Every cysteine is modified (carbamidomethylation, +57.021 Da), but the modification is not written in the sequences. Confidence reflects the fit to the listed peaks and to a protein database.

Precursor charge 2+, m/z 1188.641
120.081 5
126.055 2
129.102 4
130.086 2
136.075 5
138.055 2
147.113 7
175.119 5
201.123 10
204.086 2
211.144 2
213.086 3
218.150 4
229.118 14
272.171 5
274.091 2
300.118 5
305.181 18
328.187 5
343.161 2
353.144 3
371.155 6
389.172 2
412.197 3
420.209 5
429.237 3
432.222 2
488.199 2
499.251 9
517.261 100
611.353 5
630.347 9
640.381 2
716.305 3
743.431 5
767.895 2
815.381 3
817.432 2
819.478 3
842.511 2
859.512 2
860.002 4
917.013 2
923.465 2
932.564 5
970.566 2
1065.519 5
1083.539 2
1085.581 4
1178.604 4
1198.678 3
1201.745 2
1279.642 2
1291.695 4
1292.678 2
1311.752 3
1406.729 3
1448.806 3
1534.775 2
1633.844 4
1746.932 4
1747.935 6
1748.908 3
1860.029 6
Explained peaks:
147.11 y1
218.15 y2
305.18 y3
420.21 y4
517.26 y5
630.35 y6
743.43 y7
842.51 y8
970.57 y9
1085.58 y10
1198.68 y11
1311.75 y12
1448.81 y13
859.51 y16^2
917.01 y17^2
229.12 b2
328.19 b3
429.24 b4
716.31 b7
815.38 b8
1065.52 b10
1178.60 b11
1291.70 b12
1406.73 b13
1534.78 b14
767.90 b14^2
1633.84 b15
817.43 b15^2
1746.93 b16
1860.03 b17
129.10 y1-H2O
130.09 y1-NH3
499.25 y5-H2O
201.12 a2
211.14 internal-IP
213.09 internal-PD
300.12 internal-PDS
343.16 internal-DQV
371.16 internal-PDSA
1747.94 b16+i
Rank 1: DIVTN(deam)N(deam)GVIHLIDQVLIPDSAK [98%]
Chemical formula: C105H174N26O36 | Monoisotopic mass: 2375.2584 Da | Matched intensity: 79% | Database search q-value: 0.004 | Protein: Periostin (POSTN, Q15063) | Protein positions: 350-371 | Organism: Homo sapiens | Precursor neutral mass: 2375.267 Da | Residues whose order the peaks leave open: D1-I2

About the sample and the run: The sample under study is from Homo sapiens. Sample details: material: dental calculus; extract: EDTA demineralization, FASP tryptic digest. Proteolysis: trypsin. Spectra were acquired on Q Exactive HF.